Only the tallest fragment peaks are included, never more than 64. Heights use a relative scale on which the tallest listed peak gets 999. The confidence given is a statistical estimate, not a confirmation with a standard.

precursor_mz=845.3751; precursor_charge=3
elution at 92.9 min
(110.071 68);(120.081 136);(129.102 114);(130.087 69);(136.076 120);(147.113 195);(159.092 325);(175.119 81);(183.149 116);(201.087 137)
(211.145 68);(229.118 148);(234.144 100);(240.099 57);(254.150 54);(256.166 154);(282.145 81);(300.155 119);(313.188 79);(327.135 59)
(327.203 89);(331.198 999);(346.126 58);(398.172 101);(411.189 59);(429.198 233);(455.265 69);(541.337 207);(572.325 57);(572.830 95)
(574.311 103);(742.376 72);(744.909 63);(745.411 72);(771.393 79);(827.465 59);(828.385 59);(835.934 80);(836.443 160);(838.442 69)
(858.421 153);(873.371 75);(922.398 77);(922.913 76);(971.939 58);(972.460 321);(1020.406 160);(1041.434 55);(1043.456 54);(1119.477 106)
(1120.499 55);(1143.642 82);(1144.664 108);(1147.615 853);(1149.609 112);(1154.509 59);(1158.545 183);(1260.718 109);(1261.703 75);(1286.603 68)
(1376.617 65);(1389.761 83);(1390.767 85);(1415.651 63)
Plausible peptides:
* AALAQATDC[Methylthio]EVEQWNSDDPIPSK (99%)
Elemental formula: C106H164N28O40S2; Calculated monoisotopic mass: 2533.1101 Da; Share of listed intensity explained: 49%; Bond coverage: 15 of 22; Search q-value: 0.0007; Species: Rattus norvegicus; Order taken from the database: A1-L3, A6-D8, C9-E10, P19-I20
Annotated peaks: y3 = 331.198, immonium W = 159.092, y9 = 972.460, y5 = 541.337, y1 = 147.113, y10 = 1158.545, b10 = 1020.406, b3 = 256.166, y8 = 858.421, internal EV = 229.118, internal PI-CO = 183.149, y1-H2O = 129.102, b11 = 1119.477, y2 = 234.144, b4 = 327.203, y3-H2O = 313.188, y7 = 771.393, b9-H2O = 873.371, b8 = 742.376, b5 = 455.265, y1-NH3 = 130.087, internal PI = 211.145, y11 = 1286.603, y12 = 1415.651

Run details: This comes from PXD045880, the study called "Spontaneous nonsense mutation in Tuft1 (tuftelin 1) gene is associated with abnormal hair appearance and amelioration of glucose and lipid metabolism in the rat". The specimen is from Rattus norvegicus. Conditions of this sample: strain: BXH6 recombinant inbred; material: liver; genotype: Tuft1 nonsense mutant. Digest: trypsin. Acquisition: HCD on Orbitrap Exploris 480.